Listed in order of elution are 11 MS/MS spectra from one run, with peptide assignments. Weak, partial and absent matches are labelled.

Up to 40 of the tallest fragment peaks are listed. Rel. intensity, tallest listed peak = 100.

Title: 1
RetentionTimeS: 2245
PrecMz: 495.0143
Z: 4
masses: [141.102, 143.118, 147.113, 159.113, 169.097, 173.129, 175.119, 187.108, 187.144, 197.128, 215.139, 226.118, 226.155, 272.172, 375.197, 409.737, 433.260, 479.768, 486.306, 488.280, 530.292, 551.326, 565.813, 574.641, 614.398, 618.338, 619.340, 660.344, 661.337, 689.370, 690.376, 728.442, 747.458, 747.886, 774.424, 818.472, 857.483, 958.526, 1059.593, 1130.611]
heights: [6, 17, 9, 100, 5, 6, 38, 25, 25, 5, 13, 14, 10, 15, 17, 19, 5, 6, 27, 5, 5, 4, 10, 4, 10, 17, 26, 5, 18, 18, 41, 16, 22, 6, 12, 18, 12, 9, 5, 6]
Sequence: SVAPKNSYATTENKTLPR, probability 0.99
Ion assignments:
159.11,a2
169.10,b2-H2O
175.12,y1
187.11,b2
187.14,internal TL-CO
197.13,internal TL-H2O
215.14,internal TL
226.16,internal PK
272.17,y2
479.77,y8++
486.31,y4
530.29,y9++
565.81,y10++
614.40,y5
728.44,y6
747.89,y13++
857.48,y7
958.53,y8
1130.61,y10

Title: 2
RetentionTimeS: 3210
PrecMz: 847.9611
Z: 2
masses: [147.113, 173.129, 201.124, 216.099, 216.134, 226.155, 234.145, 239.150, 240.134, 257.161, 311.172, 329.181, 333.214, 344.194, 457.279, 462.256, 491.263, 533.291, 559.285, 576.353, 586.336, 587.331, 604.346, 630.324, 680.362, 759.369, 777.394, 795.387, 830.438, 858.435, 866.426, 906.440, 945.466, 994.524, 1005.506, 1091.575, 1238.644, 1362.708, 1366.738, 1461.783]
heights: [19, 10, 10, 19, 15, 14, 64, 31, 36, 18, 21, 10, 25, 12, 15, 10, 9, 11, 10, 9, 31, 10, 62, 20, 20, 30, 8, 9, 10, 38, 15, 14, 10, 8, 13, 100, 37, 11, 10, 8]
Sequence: LSQKFPKADFAEVSK, probability 0.99
Ion assignments:
147.11,y1
173.13,a2
201.12,b2
216.10,internal SQ
216.13,y2-H2O
226.16,internal PK
234.15,y2
257.16,internal QK
311.17,b3-H2O
329.18,b3
333.21,y3
344.19,internal SQK
457.28,b4
462.26,y4
491.26,internal SQKF
533.29,y5
559.29,internal PKADF
576.35,a5
586.34,b5-H2O
604.35,b5
630.32,internal PKADFA
680.36,y6
795.39,y7
866.43,y8
994.52,y9
1091.58,y10
1238.64,y11
1362.71,b12
1366.74,y12
1461.78,b13

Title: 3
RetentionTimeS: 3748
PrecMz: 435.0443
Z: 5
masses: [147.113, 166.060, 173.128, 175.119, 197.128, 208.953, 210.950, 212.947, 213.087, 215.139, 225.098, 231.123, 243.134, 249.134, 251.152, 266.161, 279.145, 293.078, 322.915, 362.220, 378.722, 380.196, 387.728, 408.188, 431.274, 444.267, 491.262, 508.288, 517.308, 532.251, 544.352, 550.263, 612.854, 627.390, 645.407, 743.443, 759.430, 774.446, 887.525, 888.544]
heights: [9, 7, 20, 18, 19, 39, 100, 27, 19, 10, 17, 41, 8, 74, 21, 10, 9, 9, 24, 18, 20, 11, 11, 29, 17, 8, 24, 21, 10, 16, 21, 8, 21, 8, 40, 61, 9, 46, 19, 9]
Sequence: KHLEINPDHSIIETLRQK, probability 0.99
Ion assignments:
147.11,y1
197.13,internal TL-H2O
213.09,internal PD
215.14,internal TL
225.10,internal HS
243.13,internal LE
249.13,b2-NH3
251.15,internal HL
266.16,b2
362.22,b3-NH3
378.72,y6-H2O++
380.20,internal HLE
387.73,y6++
431.27,y3
444.27,y7++
491.26,b4-NH3
508.29,b4
544.35,y4
550.26,internal PDHSI
612.85,y10++
627.39,y5-H2O
645.41,y5
774.45,y6
887.53,y7

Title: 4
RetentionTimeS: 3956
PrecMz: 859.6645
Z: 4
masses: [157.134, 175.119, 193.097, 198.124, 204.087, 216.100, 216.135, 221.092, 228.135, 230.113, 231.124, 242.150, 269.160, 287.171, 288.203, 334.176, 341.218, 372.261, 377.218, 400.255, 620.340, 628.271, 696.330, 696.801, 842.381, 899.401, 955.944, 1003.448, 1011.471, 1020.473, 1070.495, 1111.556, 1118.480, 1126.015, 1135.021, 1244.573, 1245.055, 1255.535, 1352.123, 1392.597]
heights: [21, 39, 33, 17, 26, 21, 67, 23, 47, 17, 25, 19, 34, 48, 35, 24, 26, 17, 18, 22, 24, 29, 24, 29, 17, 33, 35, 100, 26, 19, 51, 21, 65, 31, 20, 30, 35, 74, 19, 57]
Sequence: SKAIGYLNTGYQTQLNYKHHDGSYSTFGER, probability 0.99
Ion assignments:
175.12,y1
193.10,internal GY-CO
198.12,b2-H2O
216.10,internal NT
216.14,b2
221.09,internal GY
228.14,internal LN
230.11,internal QT
242.15,internal QL
269.16,b3-H2O
287.17,b3
334.18,internal IGY
372.26,a4
400.26,b4
620.34,b6
628.27,y11++
696.33,y6
696.80,y12++
842.38,y14++
899.40,y15++
955.94,y16++
1003.45,y9
1070.50,y18++
1118.48,y10
1126.02,y19-NH3++
1244.57,y21++
1255.54,y11
1352.12,y23++
1392.60,y12

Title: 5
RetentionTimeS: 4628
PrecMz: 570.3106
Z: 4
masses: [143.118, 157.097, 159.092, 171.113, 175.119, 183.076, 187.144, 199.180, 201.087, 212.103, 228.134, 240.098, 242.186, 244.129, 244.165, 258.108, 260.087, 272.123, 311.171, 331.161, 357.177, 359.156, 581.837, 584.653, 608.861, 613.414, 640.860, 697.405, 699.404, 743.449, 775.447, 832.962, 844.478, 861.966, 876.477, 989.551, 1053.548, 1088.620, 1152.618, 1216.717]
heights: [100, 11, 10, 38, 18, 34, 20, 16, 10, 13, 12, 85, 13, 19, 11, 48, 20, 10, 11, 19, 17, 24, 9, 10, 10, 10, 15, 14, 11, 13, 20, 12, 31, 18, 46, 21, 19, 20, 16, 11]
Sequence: AVAEGKGDQFLVGTSRNFILR, probability 0.60 / another sequence or form, probability 0.40
Ion assignments:
143.12,a2
171.11,b2
175.12,y1
240.10,internal AEG-H2O
258.11,internal AEG
357.18,internal VAEG
581.84,y10++
861.97,y15++
989.55,y8-NH3

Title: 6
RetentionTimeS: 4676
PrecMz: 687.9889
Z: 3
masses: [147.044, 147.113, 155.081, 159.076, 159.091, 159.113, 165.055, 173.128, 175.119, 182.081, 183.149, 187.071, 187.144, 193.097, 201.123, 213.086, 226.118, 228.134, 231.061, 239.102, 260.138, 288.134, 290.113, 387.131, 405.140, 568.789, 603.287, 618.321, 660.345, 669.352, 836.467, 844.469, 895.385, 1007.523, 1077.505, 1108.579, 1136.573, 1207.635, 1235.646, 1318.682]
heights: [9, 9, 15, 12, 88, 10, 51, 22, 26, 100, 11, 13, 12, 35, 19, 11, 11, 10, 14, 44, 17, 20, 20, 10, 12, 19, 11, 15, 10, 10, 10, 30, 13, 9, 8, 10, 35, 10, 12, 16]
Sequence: IKARYPDYEVTWADDGY, probability 0.90
Ion assignments:
159.08,internal AD-CO
159.09,imm(W)
173.13,internal VT-CO
182.08,y1
187.07,internal AD
201.12,internal VT
213.09,internal PD
231.06,internal DD
239.10,y2
260.14,internal TW-CO
288.13,internal TW
568.79,b9++
618.32,b10++
660.35,b11-NH3++
844.47,b7
1007.52,b8
1108.58,a9
1136.57,b9
1235.65,b10
1318.68,b11-H2O

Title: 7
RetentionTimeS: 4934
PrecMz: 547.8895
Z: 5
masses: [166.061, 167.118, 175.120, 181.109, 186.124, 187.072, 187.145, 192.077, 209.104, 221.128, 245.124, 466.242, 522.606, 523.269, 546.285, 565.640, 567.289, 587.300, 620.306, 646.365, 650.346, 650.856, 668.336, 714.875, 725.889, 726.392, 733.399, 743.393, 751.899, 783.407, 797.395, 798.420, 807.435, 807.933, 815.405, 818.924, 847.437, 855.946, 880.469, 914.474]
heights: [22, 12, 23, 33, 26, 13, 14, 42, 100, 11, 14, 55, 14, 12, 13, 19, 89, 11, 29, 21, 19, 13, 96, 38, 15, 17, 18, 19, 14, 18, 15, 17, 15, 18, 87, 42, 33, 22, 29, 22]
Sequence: AHEGARPMRAIFLADGKVFTTGFSR, probability 0.90
Ion assignments:
175.12,y1
181.11,a2
186.12,internal GK
187.07,internal EG
209.10,b2
245.12,y2-NH3
466.24,y4
546.29,b15+++
567.29,y5
587.30,b11-NH3++
668.34,y6
725.89,b13++
726.39,b13++ iso1
797.40,y7-H2O
815.41,y7
818.92,b15++
847.44,b16++
914.47,y8

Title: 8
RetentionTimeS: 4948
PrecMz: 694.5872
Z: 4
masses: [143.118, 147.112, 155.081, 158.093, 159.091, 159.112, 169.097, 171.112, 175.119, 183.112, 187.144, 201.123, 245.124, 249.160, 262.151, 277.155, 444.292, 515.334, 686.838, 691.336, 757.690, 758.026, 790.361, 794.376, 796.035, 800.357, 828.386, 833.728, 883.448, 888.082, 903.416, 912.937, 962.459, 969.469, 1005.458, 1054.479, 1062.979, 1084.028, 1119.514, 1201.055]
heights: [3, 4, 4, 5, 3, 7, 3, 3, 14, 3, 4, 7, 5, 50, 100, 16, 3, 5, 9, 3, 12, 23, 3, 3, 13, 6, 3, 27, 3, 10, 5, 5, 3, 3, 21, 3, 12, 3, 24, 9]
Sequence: IYIDSNNNPERFLRENPYYDSR, probability 0.90
Ion assignments:
158.09,y1-NH3
175.12,y1
245.12,y2-NH3
249.16,a2
262.15,y2
277.16,b2
757.69,y18+++
758.03,y18+++ iso1
796.04,y19+++
800.36,y6
833.73,y20+++
888.08,y21+++
912.94,y14-NH3++
969.47,y15-H2O++

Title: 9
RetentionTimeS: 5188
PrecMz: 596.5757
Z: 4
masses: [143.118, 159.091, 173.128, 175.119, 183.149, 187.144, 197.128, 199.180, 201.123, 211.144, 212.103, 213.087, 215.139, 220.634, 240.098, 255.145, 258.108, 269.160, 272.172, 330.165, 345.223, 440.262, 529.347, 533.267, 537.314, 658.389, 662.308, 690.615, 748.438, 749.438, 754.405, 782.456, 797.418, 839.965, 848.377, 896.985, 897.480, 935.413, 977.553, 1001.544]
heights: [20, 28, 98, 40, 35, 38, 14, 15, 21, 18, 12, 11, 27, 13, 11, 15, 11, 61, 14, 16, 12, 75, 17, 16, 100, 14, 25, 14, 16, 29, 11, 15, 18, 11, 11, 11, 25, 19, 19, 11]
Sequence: AMTKDNNLLGKFELTGIPPAPR, probability 0.60 / another sequence or form, probability 0.40
Ion assignments:
175.12,y1
220.63,y4++
255.15,y2-NH3
269.16,y5++
272.17,y2
440.26,y4
537.31,y5
748.44,y14++

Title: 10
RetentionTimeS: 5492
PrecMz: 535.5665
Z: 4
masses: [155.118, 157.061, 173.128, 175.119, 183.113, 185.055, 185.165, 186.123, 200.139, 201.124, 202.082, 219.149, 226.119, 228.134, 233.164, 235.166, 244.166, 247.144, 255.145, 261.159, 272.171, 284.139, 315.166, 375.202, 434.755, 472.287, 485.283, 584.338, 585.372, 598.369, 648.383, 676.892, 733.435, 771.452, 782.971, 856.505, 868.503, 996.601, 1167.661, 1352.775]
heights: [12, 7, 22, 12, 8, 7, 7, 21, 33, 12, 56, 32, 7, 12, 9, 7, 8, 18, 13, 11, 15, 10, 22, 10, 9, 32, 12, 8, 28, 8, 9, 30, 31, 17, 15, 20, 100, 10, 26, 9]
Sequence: LSNIFVIGKGNKPWISLPR, probability 0.99
Ion assignments:
173.13,a2
175.12,y1
183.11,b2-H2O
186.12,internal GK
201.12,b2
202.08,internal SN
219.15,internal FV-CO
228.13,y4-NH3++
233.16,internal IF-CO
247.14,internal FV
255.15,y2-NH3
261.16,internal IF
272.17,y2
284.14,internal PW
315.17,b3
375.20,internal NIF
434.76,y7++
472.29,y4
584.34,y10++
585.37,y5
648.38,y11++
676.89,y12++
733.44,y13++
771.45,y6
782.97,y14++
856.51,y15++
868.50,y7
996.60,y8
1167.66,y10
1352.78,y12

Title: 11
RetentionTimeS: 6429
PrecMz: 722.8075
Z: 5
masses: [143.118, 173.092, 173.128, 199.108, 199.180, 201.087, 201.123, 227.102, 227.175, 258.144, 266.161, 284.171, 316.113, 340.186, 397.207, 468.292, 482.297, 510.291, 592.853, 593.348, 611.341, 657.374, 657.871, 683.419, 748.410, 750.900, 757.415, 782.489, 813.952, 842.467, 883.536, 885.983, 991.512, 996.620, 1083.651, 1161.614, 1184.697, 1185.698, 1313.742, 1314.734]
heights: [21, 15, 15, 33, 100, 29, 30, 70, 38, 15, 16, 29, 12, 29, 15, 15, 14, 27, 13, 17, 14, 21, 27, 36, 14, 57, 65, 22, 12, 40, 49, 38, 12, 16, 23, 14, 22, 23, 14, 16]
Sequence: ILPELGITKVFSLEADLSGIAEETSLTVSKALHK, probability 0.90
Ion assignments:
173.09,internal EA-CO
173.13,internal SL-CO
199.11,internal PE-CO
199.18,a2
201.09,internal EA
201.12,internal SL
227.10,internal PE
227.18,b2
258.14,internal LSG
266.16,y2-H2O
284.17,y2
316.11,internal EAD
340.19,internal LPE
397.21,internal PELG
468.29,y4
510.29,internal PELGI
592.85,y11++
611.34,internal PELGIT
657.37,y12++
657.87,y12++ iso1
683.42,y6
748.41,y14-H2O++
757.42,y14++
782.49,y7
813.95,y15++
842.47,y16++
883.54,y8
885.98,y17++
996.62,y9
1083.65,y10
1184.70,y11
1185.70,y11 iso1
1313.74,y12
1314.73,y12 iso1

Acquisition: Biological source: Equus caballus. The study examines systemic proteome changes in early equine pregnancy by comparing blood plasma from pregnant and non-pregnant Thoroughbred mares at day 14 after ovulation. Plasma results were aligned with proteomes of uterine fluid (histotroph) and conceptus yolk sac fluid from 14-day pregnant mares. Proteolytic enzyme: trypsin. Fragmentation mode: HCD.